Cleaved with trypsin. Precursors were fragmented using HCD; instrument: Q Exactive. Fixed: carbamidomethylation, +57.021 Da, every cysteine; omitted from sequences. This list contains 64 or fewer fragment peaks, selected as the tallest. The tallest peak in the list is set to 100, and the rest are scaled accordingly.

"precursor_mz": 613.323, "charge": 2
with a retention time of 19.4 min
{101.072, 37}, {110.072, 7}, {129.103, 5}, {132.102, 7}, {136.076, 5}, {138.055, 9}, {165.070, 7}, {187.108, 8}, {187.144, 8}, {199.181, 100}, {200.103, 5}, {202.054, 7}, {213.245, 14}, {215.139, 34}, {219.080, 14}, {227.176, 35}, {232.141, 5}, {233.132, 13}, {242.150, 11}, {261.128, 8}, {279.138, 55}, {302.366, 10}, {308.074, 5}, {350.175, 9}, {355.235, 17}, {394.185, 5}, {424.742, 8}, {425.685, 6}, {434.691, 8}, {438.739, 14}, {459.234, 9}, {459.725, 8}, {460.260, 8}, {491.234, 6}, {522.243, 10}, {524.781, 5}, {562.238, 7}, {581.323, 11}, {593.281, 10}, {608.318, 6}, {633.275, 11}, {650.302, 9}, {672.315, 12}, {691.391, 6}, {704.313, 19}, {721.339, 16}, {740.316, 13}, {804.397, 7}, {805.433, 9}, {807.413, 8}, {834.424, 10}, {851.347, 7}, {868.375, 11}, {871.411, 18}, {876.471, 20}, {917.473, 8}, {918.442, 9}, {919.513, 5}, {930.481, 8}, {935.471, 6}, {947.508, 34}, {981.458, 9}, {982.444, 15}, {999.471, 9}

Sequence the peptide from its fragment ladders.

At charge 2+, a precursor m/z of 613.323 gives a neutral mass of 1224.631 Da.

The y ladder begins at 19.018 (water plus a proton) and is read from the C-terminus:
y1 132.102: +113.084 = L/I
y2 279.138: +147.036 = M(+15.99)
y3 350.175: +71.037 = A
y 672.315: +322.140 = an open gap
y 871.411: +199.096 = maybe A + Q; order not shown
y 999.471: +128.060 = Q
Last y ion to MH+: 226.17 = possibly L/I + L/I

b series, read from the N-terminus, beginning at a proton (1.007):
b2 227.176: +226.169 = possibly L/I + L/I
b3 355.235: +128.059 = Q
b 691.391: +336.156 = an open gap
b 805.433: +114.042 = N
b 876.471: +71.038 = A
b 947.508: +71.037 = A
Last b ion to MH+ minus water: 260.12 = maybe L/I + M(+15.99), or P + Y; order not shown

Between the cleavages of b 691.391 and y 672.315, by the precursor mass: 137.06 = H

Partial sequence: <gap 226.169>Q<gap 199.096>HNAAM[+15.9949]L. L stands for leucine or isoleucine, which have the same mass.

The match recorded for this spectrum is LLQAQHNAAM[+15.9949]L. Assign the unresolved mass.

226.169: LL, 226.168 by calculation
199.096: AQ, 199.096 by calculation
Total: 1224.628 Da calculated, 1224.631 Da from the precursor.

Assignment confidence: 0.99
Peaks accounted for:
y1: 132.102
y2: 279.138
y3: 350.175
y6: 672.315
y8: 871.411
y9: 999.471
b2: 227.176
b3: 355.235
b6: 691.391
b7: 805.433
b8: 876.471
b8²⁺: 438.739
b9: 947.508
y2-CH4SO: 215.139
y2-H2O: 261.128
y6-CH4SO: 608.318
y8-CH4SO: 807.413
y9-CH4SO: 935.471
y9-NH3: 982.444
b9-NH3: 930.481
a2: 199.181
a9: 919.513
precursor-CH4SO²⁺: 581.323
internal-QA: 200.103
internal-AM[+15.9949]: 219.080
internal-LQ: 242.150
internal-HNAA: 394.185
imm. Q: 101.072
imm. H: 110.072